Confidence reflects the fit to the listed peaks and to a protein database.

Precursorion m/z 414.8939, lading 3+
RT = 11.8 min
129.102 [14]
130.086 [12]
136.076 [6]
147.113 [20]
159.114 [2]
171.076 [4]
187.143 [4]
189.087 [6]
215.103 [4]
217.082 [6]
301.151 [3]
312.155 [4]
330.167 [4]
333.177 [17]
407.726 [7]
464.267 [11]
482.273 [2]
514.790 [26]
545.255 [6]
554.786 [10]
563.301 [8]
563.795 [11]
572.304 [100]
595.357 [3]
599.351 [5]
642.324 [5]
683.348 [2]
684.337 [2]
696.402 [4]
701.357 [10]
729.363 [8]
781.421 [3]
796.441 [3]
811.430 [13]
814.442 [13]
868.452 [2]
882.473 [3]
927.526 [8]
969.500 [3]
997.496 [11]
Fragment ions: 147.11 y1 | 333.18 y3 | 545.26 y5 | 701.36 y6 | 814.44 y7 | 407.73 y7++ | 927.53 y8 | 464.27 y8++ | 514.79 y9++ | 572.30 y10++ | 215.10 b2 | 129.10 y1-H2O | 130.09 y1-NH3 | 683.35 y6-H2O | 684.34 y6-NH3 | 563.30 y10-H2O++ | 563.80 y10-NH3++ | 189.09 int. N[+0.9840]T-CO | 217.08 int. N[+0.9840]T | 312.16 int. N[+0.9840]TL-H2O | 330.17 int. N[+0.9840]TL | 482.27 int. IRPD
Best match: VN[+0.9840]TLIRPDGEK [confident, 99%]
Modified residues: deamidation on N2 | Precursor mass error: -1.4 ppm | Intensity explained: 76% | Bond coverage: 8 of 10 | Observed mass: 1241.660 Da | Stretches of unproven order: P7-D8, G9-E10

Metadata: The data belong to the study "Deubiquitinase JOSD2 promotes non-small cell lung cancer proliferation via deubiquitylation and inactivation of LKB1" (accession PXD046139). This one is from Homo sapiens. The sample: material: cell lysate affinity pull-down. Protease: trypsin. How were the spectra acquired? On Q Exactive Plus, using HCD.